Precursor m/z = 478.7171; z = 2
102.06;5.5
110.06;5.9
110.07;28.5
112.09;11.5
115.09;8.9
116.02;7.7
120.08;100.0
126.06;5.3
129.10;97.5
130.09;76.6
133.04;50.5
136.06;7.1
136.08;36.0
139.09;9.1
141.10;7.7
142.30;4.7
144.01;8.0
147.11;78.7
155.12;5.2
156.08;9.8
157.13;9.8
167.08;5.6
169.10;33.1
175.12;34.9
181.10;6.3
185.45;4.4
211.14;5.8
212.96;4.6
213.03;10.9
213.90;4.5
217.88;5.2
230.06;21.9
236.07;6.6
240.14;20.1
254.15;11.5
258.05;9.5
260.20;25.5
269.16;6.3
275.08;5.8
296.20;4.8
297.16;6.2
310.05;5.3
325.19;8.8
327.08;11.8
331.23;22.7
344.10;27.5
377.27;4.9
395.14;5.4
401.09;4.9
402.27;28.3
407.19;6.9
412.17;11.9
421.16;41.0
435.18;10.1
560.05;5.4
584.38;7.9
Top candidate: C(cam)NS(ph)IAALK
Certainty: 0.99
Next best: none found
Mods: carbamidomethylation on C1 and phosphorylation on S3
Formula: C36H66N11O15PS
Theoretical neutral mass: 955.4198 Da
Mass error: -0.2 ppm
Intensity explained: 43%
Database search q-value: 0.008
Taxon: Homo sapiens
Precursor neutral mass: 955.420 Da
Ion assignments: {"129.10": "y1-H2O+", "147.11": "y1+", "130.09": "y1-NH3+", "133.04": "a1+", "402.27": "y4+", "344.10": "b3-H3PO4+", "260.20": "y2+", "331.23": "y3+", "258.05": "b2-NH3+", "584.38": "y6-H3PO4+", "275.08": "b2+"}

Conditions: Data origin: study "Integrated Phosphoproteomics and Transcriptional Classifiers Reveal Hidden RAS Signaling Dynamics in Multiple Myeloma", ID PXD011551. Species of origin: Homo sapiens. Sample conditions: health: multiple myeloma; strain: MM.1S; extract: phosphopeptide enrichment (Fe3+-IMAC). Protein digestion was performed with trypsin. Precursors were fragmented using HCD; instrument: Q Exactive Plus.